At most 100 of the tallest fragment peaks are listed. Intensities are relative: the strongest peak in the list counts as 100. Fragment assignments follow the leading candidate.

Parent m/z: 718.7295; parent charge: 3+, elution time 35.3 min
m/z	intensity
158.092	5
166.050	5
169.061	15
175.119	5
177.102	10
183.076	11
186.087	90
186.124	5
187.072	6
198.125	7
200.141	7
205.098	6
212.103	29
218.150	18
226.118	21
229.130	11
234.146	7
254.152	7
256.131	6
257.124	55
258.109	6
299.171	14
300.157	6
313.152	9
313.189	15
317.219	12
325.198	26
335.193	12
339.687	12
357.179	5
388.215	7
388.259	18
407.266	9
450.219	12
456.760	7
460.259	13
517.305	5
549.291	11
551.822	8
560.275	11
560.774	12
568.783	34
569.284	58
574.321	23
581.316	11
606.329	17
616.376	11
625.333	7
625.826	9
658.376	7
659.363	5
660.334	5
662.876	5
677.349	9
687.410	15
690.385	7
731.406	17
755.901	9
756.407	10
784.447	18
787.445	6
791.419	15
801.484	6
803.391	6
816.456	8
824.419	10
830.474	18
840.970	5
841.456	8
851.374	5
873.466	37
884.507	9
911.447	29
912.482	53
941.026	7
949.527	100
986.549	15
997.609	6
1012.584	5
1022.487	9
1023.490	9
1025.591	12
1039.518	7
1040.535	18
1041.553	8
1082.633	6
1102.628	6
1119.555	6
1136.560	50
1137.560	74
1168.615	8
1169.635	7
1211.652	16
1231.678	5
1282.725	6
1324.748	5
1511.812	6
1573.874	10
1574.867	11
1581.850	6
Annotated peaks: y19(2+) (949.53); b2 (257.12); y9 (873.47); PAR internal (325.20); y6 (574.32); y2 (218.15); y4 (388.26); y10 (986.55); AQL internal (313.19); y7 (687.41); QLG internal (299.17); PPPPA internal (460.26); b6(2+) (339.69); y3 (317.22); y11-NH3(2+) (549.29); a2 (229.13); b5 (581.32); y16 13C (1574.87); y16 (1573.87); b11 (1168.62); y8 (816.46); y19-NH3(2+) (941.03); y14(2+) (690.39); y2-H2O (200.14); b7(2+) (388.22); GEA internal (258.11); y13 (1282.73); LGE internal (300.16); y16(2+) (787.45); GEIG internal (357.18); y5 (517.31)
Possible peptides:
- [Carbamidomethyl]-AQPARPPPPAQLGEIGEAVAK: 70%
Measured neutral mass: 2153.167 Da

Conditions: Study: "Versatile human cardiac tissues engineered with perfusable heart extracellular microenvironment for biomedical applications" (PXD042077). The biological source of the sample is Sus scrofa domesticus. Sample details: material: decellularized heart extracellular matrix hydrogel. The proteins were cleaved with trypsin. Acquired on Q Exactive HF with HCD.